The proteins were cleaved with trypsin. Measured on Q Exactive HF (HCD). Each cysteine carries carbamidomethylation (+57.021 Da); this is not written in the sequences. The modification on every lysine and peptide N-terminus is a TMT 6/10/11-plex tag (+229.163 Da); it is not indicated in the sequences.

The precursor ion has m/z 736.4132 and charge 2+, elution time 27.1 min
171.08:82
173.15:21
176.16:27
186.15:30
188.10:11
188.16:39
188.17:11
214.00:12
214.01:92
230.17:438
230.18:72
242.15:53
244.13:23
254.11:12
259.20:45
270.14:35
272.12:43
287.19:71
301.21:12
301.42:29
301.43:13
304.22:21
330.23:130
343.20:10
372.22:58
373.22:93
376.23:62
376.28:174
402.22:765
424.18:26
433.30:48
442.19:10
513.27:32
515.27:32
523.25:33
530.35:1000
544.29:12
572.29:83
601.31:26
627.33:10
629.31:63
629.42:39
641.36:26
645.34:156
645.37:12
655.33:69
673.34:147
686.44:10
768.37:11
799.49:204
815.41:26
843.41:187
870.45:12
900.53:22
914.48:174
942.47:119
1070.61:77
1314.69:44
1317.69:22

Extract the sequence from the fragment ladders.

From precursor m/z 736.4132 and charge 2+, the neutral mass comes to 1470.812 Da.

The y ladder begins at 19.018 (water plus a proton) and is read from the C-terminus:
y1 376.28: +357.26 = K(+229.16)
y2 433.30: +57.02 = G
y3 530.35: +97.05 = P
y4 629.42: +99.07 = V
y5 686.44: +57.02 = G
y6 799.49: +113.05 = P(+15.99)
y7 900.53: +101.04 = T
y(n) 1070.61: +170.08 = an unread stretch
The gap from the last y ion to the whole peptide (MH+) is 401.21, which corresponds to a mass that would fit D + G, after taking off the terminal +229.16

With a proton (1.007) as the starting point, the b ladder from the N-terminus reads:
b1 287.19: +286.18 = G with the terminal +229.16
b2 402.22: +115.03 = D
b3 515.27: +113.05 = P(+15.99)
b4 572.29: +57.02 = G
b5 673.34: +101.05 = T
b(n) 843.41: +170.07 = an unread stretch
b(n) 942.47: +99.06 = V
Gap between the last b ion and the whole peptide (MH+, less water): 511.34 = an unread stretch

The assignment is GDP[Oxidation]GTP[Oxidation]GVPGK, and calculation gives its mass as 1470.808 Da.

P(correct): 90%
Explained peaks:
  171.08 int. P[Oxidation]G
  230.17 intact tag
  254.11 int. P[Oxidation]GT-H2O
  259.20 a1
  270.14 int. P[Oxidation]GV
  272.12 int. P[Oxidation]GT
  287.19 b1
  376.28 y1
  402.22 b2
  433.30 y2
  442.19 int. P[Oxidation]GTP[Oxidation]G
  515.27 b3
  530.35 y3
  544.29 a4
  572.29 b4
  629.42 y4
  645.34 a5
  655.33 b5-H2O
  673.34 b5
  686.44 y5
  768.37 b6-H2O
  799.49 y6
  815.41 a7
  843.41 b7
  900.53 y7
  914.48 a8
  942.47 b8
  1070.61 y9